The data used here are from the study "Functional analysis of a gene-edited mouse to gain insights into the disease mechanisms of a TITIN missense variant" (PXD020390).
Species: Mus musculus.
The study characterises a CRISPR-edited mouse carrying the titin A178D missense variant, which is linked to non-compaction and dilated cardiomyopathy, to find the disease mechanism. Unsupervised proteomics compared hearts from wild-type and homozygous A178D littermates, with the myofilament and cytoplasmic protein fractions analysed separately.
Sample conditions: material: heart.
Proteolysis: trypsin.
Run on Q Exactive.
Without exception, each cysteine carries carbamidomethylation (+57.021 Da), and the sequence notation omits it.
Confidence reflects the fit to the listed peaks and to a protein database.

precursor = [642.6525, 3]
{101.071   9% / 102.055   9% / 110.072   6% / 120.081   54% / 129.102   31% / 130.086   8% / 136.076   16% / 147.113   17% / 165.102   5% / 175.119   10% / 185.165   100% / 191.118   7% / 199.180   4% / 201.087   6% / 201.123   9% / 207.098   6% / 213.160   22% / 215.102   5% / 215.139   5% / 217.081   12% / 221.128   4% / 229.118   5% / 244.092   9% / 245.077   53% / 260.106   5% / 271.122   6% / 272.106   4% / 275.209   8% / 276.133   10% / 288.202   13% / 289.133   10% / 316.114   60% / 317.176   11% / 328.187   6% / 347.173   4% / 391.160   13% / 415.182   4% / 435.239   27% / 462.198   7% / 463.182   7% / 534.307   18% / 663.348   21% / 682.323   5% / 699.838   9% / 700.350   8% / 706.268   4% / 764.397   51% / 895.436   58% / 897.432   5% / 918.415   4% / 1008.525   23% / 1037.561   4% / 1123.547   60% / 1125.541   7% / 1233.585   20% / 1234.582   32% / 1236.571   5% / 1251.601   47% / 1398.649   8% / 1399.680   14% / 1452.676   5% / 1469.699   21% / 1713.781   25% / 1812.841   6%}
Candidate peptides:
  LVDEAFQDLMTEVCKK - near certain, 99%
Modifications: only the fixed ones
Elemental formula: C83H136N20O28S2
Monoisotopic mass: 1924.9274 Da
Protein's organism: Mus musculus
Stretches of unproven order: none
Ion assignments: 185.165 = a2, 316.114 = internal-DEA, 1123.547 = y9, 895.436 = y7, 120.081 = immonium F, 245.077 = internal-DE, 764.397 = y6, 1251.601 = y10, 1234.582 = y10-NH3, 129.102 = y1-H2O, 435.239 = y3, 1713.781 = y14, 1008.525 = y8, 213.160 = b2, 1469.699 = y12, 663.348 = y5, 1233.585 = y10-H2O, 534.307 = y4, 147.113 = y1, 391.160 = internal-FQD, 217.081 = internal-DE-CO, 289.133 = internal-CK, 276.133 = internal-FQ, 244.092 = internal-QD, 101.071 = immonium Q, 699.838 = y11(2+), 102.055 = immonium E, 201.123 = internal-DL-CO, 130.086 = y1-NH3, 275.209 = y2, 463.182 = internal-DEAF, 462.198 = internal-AFQD, 1812.841 = y15, 201.087 = internal-EA, 328.187 = b3, 1452.676 = y12-NH3, 260.106 = internal-VC, 215.102 = internal-VD, 229.118 = internal-DL, 347.173 = internal-AFQ, 918.415 = b8, 415.182 = internal-VDEA